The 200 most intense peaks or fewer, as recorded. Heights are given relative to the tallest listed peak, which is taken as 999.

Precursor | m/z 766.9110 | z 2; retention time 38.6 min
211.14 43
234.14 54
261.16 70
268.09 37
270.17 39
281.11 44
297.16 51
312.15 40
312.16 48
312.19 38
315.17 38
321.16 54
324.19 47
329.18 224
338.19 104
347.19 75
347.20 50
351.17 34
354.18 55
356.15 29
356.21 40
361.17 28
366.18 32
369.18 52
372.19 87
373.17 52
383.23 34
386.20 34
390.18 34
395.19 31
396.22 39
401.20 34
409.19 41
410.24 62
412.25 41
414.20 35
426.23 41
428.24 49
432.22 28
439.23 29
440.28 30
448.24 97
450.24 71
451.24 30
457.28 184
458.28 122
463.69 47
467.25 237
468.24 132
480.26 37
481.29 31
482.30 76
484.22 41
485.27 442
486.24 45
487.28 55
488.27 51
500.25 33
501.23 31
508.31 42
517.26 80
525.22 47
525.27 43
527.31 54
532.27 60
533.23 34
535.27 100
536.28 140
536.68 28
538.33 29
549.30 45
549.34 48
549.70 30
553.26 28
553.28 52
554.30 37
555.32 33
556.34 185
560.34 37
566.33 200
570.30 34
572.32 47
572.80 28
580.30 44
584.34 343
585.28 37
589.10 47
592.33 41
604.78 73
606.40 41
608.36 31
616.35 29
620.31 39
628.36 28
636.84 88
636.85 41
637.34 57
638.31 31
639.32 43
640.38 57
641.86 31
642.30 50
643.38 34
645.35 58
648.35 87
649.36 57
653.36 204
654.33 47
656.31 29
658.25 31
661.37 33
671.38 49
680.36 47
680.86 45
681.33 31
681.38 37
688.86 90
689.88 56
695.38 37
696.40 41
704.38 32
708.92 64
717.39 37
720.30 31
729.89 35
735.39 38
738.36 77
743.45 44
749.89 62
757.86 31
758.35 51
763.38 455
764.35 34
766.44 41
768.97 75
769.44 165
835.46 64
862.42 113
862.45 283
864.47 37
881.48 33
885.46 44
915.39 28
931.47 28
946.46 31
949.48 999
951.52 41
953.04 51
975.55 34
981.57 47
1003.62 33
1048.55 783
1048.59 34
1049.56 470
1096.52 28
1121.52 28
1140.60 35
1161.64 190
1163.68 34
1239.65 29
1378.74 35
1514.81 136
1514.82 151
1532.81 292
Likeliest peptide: GVSQLVSVDLSTAEK
Assignment confidence: secure, 99%
Also possible: none close
Molecular formula: C65H113N17O25 | Precursor error: -1.2 ppm | Intensity explained: 53% | Bonds covered: 11 of 14 | Protein's organism: Caulobacter vibrioides | Order taken from the database: G1-V2, A13-K15
Peak annotations: 329.18 y(3)-H2O, 347.19 y(3), 354.18 b(4)-H2O, 372.19 b(4), 448.24 y(4), 457.28 a(5), 467.25 b(5)-H2O, 468.24 b(5)-NH3, 485.27 b(5), 517.26 y(5)-H2O, 535.27 y(5), 556.34 a(6), 566.33 b(6)-H2O, 572.32 y(11)-H2O++, 584.34 b(6), 636.84 y(12)-NH3++, 637.34 y(12)-NH3++ 13C, 645.35 y(12)++, 648.35 y(6), 653.36 b(7)-H2O, 671.38 b(7), 680.36 y(13)-NH3++, 680.86 y(13)-NH3++ 13C, 688.86 y(13)++, 729.89 y(14)-NH3++, 763.38 y(7), 862.45 y(8), 885.46 b(9), 931.47 y(9)-H2O, 949.48 y(9), 1048.55 y(10), 1049.56 y(10) 13C, 1161.64 y(11), 1239.65 b(13)-H2O, 1532.81 parent

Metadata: Sample species: Caulobacter vibrioides NA1000. Experimental condition: strain: NA1000; medium: PYE. Proteolysis was carried out with trypsin. The mass spectrometer was timsTOF Pro.